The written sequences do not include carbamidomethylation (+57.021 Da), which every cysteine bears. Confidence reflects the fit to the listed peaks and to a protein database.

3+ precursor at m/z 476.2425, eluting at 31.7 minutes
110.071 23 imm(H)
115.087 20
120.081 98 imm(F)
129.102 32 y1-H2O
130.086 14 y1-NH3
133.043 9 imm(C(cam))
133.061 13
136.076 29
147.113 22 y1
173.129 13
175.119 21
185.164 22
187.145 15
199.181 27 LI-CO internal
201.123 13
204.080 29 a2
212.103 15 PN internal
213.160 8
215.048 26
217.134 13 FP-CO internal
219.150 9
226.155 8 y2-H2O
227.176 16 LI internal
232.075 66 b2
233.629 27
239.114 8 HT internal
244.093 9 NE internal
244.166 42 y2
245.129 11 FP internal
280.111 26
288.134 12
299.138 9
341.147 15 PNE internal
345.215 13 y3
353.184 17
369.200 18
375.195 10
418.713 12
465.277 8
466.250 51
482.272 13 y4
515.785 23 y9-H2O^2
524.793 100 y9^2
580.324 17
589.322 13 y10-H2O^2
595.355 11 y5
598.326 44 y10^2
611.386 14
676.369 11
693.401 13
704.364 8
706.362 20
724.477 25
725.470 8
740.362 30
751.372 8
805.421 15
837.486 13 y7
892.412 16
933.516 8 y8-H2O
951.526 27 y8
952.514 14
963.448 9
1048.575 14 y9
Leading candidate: ACFPNELIHTPK - 0.99
Mods: only the fixed ones
Molecular formula: C64H99N17O18S
Theoretical neutral mass: 1425.7075 Da
Bond coverage: 9 of 11
Observed mass: 1425.706 Da
Cleavage: one end was not made by the enzyme

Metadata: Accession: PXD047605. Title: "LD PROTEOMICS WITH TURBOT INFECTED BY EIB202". The specimen is from Scophthalmus maximus. Sample details: material: liver lipid droplets; time: 48 hours post-injection; treatment: PBS injection (control). Proteins were proteolysed with trypsin. Instrument used: Q Exactive HF. Fragmentation used: HCD.